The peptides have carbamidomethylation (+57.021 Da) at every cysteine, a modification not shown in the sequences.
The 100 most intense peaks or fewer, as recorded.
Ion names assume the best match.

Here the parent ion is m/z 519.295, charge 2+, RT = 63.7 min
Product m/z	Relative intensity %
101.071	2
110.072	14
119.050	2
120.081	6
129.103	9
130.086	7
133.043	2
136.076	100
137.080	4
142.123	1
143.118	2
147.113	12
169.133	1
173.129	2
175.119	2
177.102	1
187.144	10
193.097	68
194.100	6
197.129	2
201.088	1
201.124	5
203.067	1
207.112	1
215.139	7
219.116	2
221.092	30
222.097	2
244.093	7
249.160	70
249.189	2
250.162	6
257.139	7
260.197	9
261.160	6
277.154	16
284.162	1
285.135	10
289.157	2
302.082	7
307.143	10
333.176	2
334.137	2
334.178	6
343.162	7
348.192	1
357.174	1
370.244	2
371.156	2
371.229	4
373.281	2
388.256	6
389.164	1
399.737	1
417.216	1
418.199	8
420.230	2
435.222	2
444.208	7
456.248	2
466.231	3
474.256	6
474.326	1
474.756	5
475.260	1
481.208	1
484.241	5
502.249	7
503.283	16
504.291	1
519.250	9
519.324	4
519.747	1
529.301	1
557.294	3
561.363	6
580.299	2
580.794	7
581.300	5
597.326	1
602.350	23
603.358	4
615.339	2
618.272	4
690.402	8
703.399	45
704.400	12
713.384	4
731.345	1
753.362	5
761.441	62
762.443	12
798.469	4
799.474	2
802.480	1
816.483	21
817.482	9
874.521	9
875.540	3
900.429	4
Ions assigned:
m/z 147.113: y1
m/z 260.197: y2
m/z 373.281: y3
m/z 474.326: y4
m/z 561.363: y5
m/z 690.402: y6
m/z 761.441: y7
m/z 874.521: y8
m/z 277.154: b2
m/z 348.192: b3
m/z 129.103: y1-H2O
m/z 130.086: y1-NH3
m/z 249.160: a2
m/z 187.144: internal TL-CO
m/z 197.129: internal TL-H2O
m/z 201.088: internal AE
m/z 215.139: internal TL
m/z 389.164: internal AEST
m/z 136.076: immonium Y
m/z 137.080: immonium Y iso1
m/z 250.162: a2 iso1
m/z 762.443: y7 iso1
Peptide: YLAESTLIK (99%)
Mods: none | Elemental formula: C48H80N10O15 | Explained intensity: 43% | Backbone bonds with an ion: 8 of 8 | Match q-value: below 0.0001 | From protein: DUF1722 domain-containing protein (BSQ49_09100, A0A3Q8CME1) | Residues: 112-120 | Taxon: Liquorilactobacillus hordei | Order taken from the database: none

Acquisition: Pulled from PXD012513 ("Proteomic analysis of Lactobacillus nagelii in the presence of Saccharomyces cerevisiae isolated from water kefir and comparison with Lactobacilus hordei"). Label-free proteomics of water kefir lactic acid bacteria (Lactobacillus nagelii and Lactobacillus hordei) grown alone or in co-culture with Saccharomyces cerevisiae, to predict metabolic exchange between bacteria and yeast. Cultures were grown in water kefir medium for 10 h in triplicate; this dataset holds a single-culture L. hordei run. The sample: organism: Liquorilactobacillus hordei; strain: TMW 1.1822; material: whole culture cells; treatment: none (single culture); time: 10 hour; medium: water kefir medium. Protein cleavage by trypsin. Acquired on Q Exactive HF with HCD.